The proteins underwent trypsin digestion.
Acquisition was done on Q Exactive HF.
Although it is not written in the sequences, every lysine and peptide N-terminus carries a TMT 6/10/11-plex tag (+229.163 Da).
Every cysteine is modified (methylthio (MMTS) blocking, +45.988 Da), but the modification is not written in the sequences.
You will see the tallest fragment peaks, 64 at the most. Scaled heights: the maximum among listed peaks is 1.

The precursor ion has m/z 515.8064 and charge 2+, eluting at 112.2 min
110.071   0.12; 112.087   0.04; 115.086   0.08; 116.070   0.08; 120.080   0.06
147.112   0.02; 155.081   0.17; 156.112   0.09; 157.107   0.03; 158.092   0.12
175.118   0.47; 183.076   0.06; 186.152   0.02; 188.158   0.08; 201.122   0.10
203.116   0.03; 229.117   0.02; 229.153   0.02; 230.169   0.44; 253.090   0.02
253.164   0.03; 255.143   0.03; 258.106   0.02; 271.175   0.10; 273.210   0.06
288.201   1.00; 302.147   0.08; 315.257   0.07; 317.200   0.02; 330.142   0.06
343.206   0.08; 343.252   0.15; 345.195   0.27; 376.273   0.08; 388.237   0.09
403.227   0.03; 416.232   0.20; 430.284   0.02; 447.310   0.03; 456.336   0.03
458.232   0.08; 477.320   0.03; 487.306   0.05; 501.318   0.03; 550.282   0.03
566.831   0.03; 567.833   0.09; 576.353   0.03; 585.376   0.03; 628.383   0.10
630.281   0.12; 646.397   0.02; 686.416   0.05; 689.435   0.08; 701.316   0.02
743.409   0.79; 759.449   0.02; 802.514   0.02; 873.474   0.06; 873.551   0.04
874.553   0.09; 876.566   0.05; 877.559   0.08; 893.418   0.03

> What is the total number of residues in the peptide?
The peptide is 7 residues long.

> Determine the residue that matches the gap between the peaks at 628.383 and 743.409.
A gap of 115.026 fits aspartate (D), residue mass 115.027.

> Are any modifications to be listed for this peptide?
The answer is no.

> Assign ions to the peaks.
m/z 175.118: y1 +R
m/z 288.201: y2 +L
m/z 403.227: y3 +D
m/z 686.416: y6 +AVL
m/z 345.195: b1 +D
m/z 416.232: b2 +A
m/z 628.383: b4 +VL
m/z 743.409: b5 +D
m/z 157.107: y1-H2O
m/z 158.092: y1-NH3
m/z 271.175: y2-NH3
m/z 317.200: a1
m/z 388.237: a2
m/z 487.306: a3
m/z 201.122: int. LD-CO
m/z 229.117: int. LD
m/z 112.087: imm(R-NH3)
m/z 230.169: cleaved tag

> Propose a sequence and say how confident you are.
DAVLDLR
Est. probability: 0.90
Alternatives: none found

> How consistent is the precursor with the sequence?
Computed m/z 515.8084, giving -3.8 ppm error.

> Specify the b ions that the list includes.
b1, b2, b4 and b5.